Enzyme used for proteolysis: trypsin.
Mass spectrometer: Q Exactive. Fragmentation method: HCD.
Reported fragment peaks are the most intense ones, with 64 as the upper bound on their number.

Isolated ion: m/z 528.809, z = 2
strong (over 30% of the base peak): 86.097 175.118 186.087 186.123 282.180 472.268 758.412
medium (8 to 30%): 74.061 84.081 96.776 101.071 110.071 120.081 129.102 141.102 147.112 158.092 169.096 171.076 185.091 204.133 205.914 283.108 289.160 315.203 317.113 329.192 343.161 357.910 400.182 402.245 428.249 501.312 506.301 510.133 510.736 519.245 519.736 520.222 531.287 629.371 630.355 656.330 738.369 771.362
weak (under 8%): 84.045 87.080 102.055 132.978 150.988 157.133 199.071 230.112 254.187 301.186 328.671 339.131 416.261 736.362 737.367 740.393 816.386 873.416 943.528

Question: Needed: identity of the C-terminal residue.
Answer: The residue is arginine (R).

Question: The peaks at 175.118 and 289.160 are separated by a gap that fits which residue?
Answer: Peak-to-peak difference 114.042; matches asparagine (N), residue mass 114.043.

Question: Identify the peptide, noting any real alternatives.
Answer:
1. IK[+57.0215]EQVLNR (0.90)

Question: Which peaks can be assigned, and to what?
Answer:
* 758.412 = y6
* 472.268 = y7++
* 86.097 = immonium L/I
* 175.118 = y1
* 282.180 = b2-NH3
* 629.371 = y5
* 101.071 = immonium Q
* 402.245 = y3
* 501.312 = y4
* 289.160 = y2
* 158.092 = y1-NH3
* 428.249 = b3
* 84.045 = immonium E-H2O
* 102.055 = immonium E
* 943.528 = y7

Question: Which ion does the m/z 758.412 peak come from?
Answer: At m/z 758.412: y6, corresponding to the last 6 residues (EQVLNR), charge 1+.

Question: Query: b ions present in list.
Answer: b3.